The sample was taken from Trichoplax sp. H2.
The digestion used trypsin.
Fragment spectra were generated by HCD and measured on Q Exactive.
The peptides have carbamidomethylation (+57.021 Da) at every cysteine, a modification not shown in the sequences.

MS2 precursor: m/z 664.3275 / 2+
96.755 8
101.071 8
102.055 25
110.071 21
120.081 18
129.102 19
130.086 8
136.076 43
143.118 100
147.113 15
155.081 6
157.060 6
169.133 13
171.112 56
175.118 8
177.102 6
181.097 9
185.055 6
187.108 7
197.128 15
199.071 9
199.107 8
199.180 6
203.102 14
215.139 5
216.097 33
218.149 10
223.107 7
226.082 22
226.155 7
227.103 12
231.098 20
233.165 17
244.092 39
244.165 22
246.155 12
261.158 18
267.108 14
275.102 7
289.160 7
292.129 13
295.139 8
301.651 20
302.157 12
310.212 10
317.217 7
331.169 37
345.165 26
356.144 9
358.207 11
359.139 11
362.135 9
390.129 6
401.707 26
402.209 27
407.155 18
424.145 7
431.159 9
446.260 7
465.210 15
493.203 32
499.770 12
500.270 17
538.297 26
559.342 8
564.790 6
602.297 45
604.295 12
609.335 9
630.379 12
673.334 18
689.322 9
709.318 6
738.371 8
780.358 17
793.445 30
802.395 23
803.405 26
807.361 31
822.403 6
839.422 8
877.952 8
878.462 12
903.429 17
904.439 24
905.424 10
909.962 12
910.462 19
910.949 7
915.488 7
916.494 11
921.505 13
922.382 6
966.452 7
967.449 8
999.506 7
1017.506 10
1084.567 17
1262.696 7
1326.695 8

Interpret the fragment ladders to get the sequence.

The neutral mass calculated from the precursor m/z 664.3275 and charge 2+ is 1326.640 Da.

y ladder as read from the C-terminus, with water plus a proton (19.018) as the base:
y1 147.113: +128.095 = K
y2 218.149: +71.036 = A
y3 317.217: +99.068 = V
y4 446.260: +129.043 = E
y5 559.342: +113.082 = L/I
y6 630.379: +71.037 = A
y7 793.445: +163.066 = Y
y8 921.505: +128.060 = Q
y9 1084.567: +163.062 = Y
The whole peptide (MH+) lies 243.08 above the last y ion, matching a gap that fits D + Q, or E + N (order open)

b series (read from the N-terminus; start 1.007, a proton):
b2 244.092: +243.085 = a gap that fits D + Q, or E + N, or G + W (order open)
b3 407.155: +163.063 = Y

What the steps support is (243.085 Da)YQYALEVAK; they leave the rest open. Mass does not tell L from I, so L stands for either.

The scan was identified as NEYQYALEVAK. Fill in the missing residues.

- NE: calculated 243.086, observed 243.085
Its calculated mass is 1326.646 Da, and the precursor gives 1326.640.

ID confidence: 99%
Identified fragments: 136.076 (imm Y), 244.092 (b2), 216.097 (a2), 793.445 (y7), 102.055 (imm E), 226.082 (b2-H2O), 129.102 (y1-H2O), 407.155 (b3), 1084.567 (y9), 147.113 (y1), 921.505 (y8), 630.379 (y6), 218.149 (y2), 130.086 (y1-NH3), 559.342 (y5), 101.071 (imm Q), 446.260 (y4), 317.217 (y3), 390.129 (b3-NH3)